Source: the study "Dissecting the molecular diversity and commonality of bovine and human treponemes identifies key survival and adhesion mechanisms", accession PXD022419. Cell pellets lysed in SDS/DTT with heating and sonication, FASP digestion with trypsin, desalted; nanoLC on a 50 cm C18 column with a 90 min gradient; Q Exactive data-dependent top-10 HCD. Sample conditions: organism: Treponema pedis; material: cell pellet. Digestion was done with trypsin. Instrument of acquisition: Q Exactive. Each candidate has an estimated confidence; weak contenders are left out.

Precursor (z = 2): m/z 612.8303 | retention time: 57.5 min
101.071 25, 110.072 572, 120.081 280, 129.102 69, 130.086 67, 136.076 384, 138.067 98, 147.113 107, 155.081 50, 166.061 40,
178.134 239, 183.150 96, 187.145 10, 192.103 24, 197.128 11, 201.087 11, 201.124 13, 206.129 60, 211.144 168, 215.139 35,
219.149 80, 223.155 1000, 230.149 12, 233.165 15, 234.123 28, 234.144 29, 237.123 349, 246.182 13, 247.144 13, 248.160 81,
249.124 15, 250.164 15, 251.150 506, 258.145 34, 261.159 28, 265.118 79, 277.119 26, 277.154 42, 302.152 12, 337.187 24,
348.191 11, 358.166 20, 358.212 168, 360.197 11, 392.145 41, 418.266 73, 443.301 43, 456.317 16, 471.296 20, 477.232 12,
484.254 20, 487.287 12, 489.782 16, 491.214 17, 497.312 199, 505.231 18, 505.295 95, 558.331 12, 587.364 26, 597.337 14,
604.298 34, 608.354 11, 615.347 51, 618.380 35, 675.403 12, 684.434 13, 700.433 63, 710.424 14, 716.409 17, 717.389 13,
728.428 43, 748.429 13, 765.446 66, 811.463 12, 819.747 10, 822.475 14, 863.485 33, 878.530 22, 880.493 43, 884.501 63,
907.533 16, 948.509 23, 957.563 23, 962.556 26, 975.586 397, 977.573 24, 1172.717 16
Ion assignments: 147.113 [y(1)], 748.429 [y(6)], 948.509 [y(8)], 277.154 [b(2)], 348.191 [b(3)], 477.232 [b(4)], 129.102 [y(1)-H2O], 130.086 [y(1)-NH3], 456.317 [y(4)-CH4SO], 684.434 [y(6)-CH4SO], 136.076 [imm Y]
Ranked matches:
#1 YIAELDM(ox)LLK: 0.80
Probable second peptide in the scan: HLPLFLSGLTK (2+), giving 248.160 [y(2)], 251.150 [b(2)], 418.266 [y(4)], 505.295 [y(5)], 608.354 [b(5)], 618.380 [y(6)], 765.446 [y(7)], 878.530 [y(8)], 975.586 [y(9)]